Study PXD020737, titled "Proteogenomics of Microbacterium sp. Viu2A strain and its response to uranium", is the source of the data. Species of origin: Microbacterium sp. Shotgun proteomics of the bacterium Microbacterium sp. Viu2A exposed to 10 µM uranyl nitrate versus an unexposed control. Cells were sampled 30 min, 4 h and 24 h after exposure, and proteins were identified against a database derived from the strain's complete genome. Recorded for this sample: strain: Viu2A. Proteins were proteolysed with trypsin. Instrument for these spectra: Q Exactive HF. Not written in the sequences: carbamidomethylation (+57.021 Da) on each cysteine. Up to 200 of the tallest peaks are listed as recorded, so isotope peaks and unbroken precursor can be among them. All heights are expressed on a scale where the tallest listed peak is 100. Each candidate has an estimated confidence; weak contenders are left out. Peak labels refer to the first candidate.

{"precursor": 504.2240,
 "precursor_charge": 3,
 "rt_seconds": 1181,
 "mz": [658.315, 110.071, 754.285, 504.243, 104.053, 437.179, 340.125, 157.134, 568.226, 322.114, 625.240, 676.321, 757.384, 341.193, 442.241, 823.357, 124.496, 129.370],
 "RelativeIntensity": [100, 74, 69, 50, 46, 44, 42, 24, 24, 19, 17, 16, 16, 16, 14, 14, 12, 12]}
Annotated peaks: y3 +HGK = 341.193, y4 +T = 442.241, y6 +SE = 658.315, y7 +V = 757.384, b3 +HSD = 340.125, b4 +P = 437.179, b6 +MG = 625.240, b7 +E = 754.285, b3-H2O = 322.114, M immonium = 104.053, H immonium = 110.071
Best match: HSDPMGEVSETHGK
Estimated confidence: confident
Not ruled out: none in contention
Mods: none; Molecular formula: C61H95N19O24S; Calculated mass: 1509.6518 Da; Matched intensity: 75%; Cleavages seen: 7 of 13; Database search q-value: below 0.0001